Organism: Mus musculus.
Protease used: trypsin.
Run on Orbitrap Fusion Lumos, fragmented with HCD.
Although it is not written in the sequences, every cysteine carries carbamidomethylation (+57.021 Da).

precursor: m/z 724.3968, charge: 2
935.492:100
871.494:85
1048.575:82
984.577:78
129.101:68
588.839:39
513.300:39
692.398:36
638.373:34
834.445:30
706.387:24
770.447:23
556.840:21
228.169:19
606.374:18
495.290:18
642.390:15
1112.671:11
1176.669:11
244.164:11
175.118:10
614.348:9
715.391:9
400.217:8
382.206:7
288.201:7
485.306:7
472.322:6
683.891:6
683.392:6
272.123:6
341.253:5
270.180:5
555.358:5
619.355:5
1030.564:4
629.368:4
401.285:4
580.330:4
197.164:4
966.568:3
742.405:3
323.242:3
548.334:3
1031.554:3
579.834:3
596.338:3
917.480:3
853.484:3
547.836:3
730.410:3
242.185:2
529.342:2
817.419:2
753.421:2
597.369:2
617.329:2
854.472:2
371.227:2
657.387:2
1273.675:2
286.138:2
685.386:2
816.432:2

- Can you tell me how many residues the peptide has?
  Number of residues: 13.

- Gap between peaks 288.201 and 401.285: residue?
  The gap equals 113.084 and corresponds to leucine or isoleucine (L/I), which has a residue mass of 113.084.

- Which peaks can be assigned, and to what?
  175.12 -> y1 +R; 288.20 -> y2 +I; 401.29 -> y3 +I; 472.32 -> y4 +A; 619.36 -> y5 +M[Oxidation]; 706.39 -> y6 +S; 834.45 -> y7 +Q; 935.49 -> y8 +T; 1048.58 -> y9 +L; 1176.67 -> y10 +K; 588.84 -> y10²⁺; 638.37 -> y11²⁺ +V; 272.12 -> b3 +GDV; 400.22 -> b4 +K; 513.30 -> b5 +L; 614.35 -> b6 +T; 742.41 -> b7 +Q; 1273.68 -> b12; 555.36 -> y5-CH4SO; 642.39 -> y6-CH4SO; 770.45 -> y7-CH4SO; 816.43 -> y7-H2O; 817.42 -> y7-NH3; 871.49 -> y8-CH4SO; 917.48 -> y8-H2O; 984.58 -> y9-CH4SO; 1030.56 -> y9-H2O; 1031.55 -> y9-NH3; 1112.67 -> y10-CH4SO; 556.84 -> y10-CH4SO²⁺; 579.83 -> y10-H2O²⁺; 580.33 -> y10-NH3²⁺; 606.37 -> y11-CH4SO²⁺; 629.37 -> y11-H2O²⁺; 382.21 -> b4-H2O; 495.29 -> b5-H2O; 596.34 -> b6-H2O; 485.31 -> a5; 692.40 -> p-CH4SO²⁺; 715.39 -> p-H2O²⁺; 228.17 -> int VK; 242.19 -> int KL; 341.25 -> int VKL

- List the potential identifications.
  GDVKLTQSM[Oxidation]AIIR
Confidence: 0.99
Other contenders: n/a

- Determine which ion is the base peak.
  For m/z 935.492, the assignment is y8: the last 8 residues (TQSMAIIR), charge 1+.

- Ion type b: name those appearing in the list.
  b3, b4, b5, b6, b7 and b12.

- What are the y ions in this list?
  y1, y2, y3, y4, y5, y6, y7, y8, y9, y10 and y11.

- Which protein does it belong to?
  Glutathione S-transferase class-mu 26 kDa isozyme (P08515, Schistosoma japonicum), residues 61 to 73.